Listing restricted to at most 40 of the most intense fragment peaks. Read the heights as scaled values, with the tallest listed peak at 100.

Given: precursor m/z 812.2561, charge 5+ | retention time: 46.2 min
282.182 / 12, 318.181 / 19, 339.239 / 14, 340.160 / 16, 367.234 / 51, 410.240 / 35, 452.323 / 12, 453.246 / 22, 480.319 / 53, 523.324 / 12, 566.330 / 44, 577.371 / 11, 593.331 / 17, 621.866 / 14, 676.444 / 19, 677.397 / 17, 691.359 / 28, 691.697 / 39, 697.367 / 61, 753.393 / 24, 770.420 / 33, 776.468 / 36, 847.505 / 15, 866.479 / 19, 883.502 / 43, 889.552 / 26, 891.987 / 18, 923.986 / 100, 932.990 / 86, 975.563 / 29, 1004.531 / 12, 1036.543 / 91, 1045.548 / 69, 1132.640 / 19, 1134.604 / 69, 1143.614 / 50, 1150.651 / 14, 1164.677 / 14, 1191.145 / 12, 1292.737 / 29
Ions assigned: 1150.651 -> y10; 932.990 -> y16 2+; 1045.548 -> y18 2+; 697.367 -> y18 3+; 1143.614 -> y20 2+; 866.479 -> y23 3+; 318.181 -> b3; 770.420 -> b7; 883.502 -> b8; 1164.677 -> b11; 1292.737 -> b12; 593.331 -> y5-H2O; 1132.640 -> y10-H2O; 923.986 -> y16-H2O 2+; 1036.543 -> y18-H2O 2+; 1134.604 -> y20-H2O 2+; 1191.145 -> y21-H2O 2+; 753.393 -> b7-NH3; 282.182 -> PLA internal; 340.160 -> PQN internal; 367.234 -> PAVV internal; 410.240 -> PLAQ internal; 453.246 -> LPQN internal; 480.319 -> PAVVL internal; 566.330 -> PQNIL internal; 577.371 -> PAVVLP internal
ID: GFLPQNILPLAQPAVVLPVPQPEIM[Oxidation]EVPKAKDTVYTK [high]
Modified residues: oxidation on M25
Molecular formula: C189H306N44O52S
Share of listed intensity explained: 78%
Taxon: Homo sapiens
Order not fixed by the main ion series: G1-L3, P4-I7, P9-A11, P13-A14, V15-L17, P18-V19, P20-Q21, P22-V27, P28-K37

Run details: Sample organism: Homo sapiens. Conditions of this sample: material: breast milk. Fragment ions were generated by HCD.